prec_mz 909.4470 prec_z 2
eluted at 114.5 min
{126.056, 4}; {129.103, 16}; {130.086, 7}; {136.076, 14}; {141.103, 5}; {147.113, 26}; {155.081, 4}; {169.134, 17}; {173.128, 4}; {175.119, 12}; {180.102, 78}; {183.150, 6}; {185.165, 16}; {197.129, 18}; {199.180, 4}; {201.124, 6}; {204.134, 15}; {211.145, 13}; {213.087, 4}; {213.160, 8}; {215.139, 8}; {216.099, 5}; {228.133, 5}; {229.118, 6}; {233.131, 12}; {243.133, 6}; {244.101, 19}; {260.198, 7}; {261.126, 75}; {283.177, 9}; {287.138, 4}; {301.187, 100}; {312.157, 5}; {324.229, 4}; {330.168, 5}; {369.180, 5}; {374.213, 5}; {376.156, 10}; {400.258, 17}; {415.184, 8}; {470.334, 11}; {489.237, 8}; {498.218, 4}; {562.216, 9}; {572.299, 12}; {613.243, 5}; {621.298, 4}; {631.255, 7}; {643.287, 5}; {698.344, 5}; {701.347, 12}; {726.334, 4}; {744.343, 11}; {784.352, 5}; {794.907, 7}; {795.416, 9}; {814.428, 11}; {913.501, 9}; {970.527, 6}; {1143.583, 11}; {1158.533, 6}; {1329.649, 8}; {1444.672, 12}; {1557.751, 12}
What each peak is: y1 at 147.113, y2 at 204.134, y3 at 301.187, y4 at 400.258, y6 at 572.299, y7 at 701.347, y8 at 814.428, y9 at 913.501, y11 at 1143.583, y13 at 1329.649, y14 at 1444.672, y15 at 1557.751, b2 at 261.126, b3 at 374.213, b4 at 489.237, y1-H2O at 129.103, y1-NH3 at 130.086, y3-H2O at 283.177, b2-CH4SO at 197.129, a2 at 233.131, internal PG at 155.081, internal VL-CO at 185.165, internal ID-CO at 201.124, internal VL at 213.160, internal LE-CO at 215.139, internal ID at 229.118, internal LE at 243.133, internal DVP at 312.157, internal TEV at 330.168, internal IDGE at 415.184
Shortlist:
#1 IM(+15.99)IDGETEVLEGDVPGK, probability 0.99
Modified residues: oxidation on M2
Monoisotopic mass: 1816.8764 Da
Share of listed intensity explained: 59%
Bond coverage: 12 of 16
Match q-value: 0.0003
Observed mass: 1816.879 Da
Order not fixed by the main ion series: I1-M2, G5-E6, T7-E8, G12-D13

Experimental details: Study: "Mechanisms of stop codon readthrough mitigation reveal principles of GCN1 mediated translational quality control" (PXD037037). Species listed for the study: Caenorhabditis elegans and Homo sapiens. Protein cleavage by trypsin. For these measurements the instrument was Q Exactive HF and fragmentation was done by HCD.